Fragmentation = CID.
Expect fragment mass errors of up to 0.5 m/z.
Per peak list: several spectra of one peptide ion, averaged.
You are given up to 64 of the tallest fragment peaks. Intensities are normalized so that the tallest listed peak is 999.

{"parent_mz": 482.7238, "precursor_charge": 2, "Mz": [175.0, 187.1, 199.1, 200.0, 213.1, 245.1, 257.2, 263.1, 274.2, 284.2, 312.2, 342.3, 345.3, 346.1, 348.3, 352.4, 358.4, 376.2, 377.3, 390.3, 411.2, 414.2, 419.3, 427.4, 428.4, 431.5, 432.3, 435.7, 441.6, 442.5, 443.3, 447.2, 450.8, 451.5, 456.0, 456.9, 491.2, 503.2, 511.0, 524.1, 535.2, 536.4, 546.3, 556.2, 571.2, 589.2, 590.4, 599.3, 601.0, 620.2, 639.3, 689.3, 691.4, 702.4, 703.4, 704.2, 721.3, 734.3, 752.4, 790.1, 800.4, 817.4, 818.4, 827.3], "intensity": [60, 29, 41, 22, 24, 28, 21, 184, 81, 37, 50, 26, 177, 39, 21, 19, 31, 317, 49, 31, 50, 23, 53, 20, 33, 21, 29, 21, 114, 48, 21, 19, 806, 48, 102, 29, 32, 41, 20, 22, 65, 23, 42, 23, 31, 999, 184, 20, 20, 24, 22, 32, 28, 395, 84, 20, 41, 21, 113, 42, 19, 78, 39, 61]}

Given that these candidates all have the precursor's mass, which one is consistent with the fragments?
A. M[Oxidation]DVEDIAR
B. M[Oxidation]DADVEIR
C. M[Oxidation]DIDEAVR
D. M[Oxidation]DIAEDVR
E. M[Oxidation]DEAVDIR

Choice C, M[Oxidation]DIDEAVR. Matched ions (b and y): 6 for A, 5 for B, 12 for C, 10 for D and 5 for E.

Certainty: very high
Fragment ions:
ion	m/z
b2-H2O+	245.1
y2-NH3+	257.2
b2+	263.1
y2+	274.2
y3+	345.3
b3+	376.2
b3+ 13C	377.3
b4+	491.2
y5+	589.2
b5+	620.2
b6+	691.4
y6+	702.4
y6+ 13C	703.4
y7-NH3+	800.4
y7+	817.4
y7+ 13C	818.4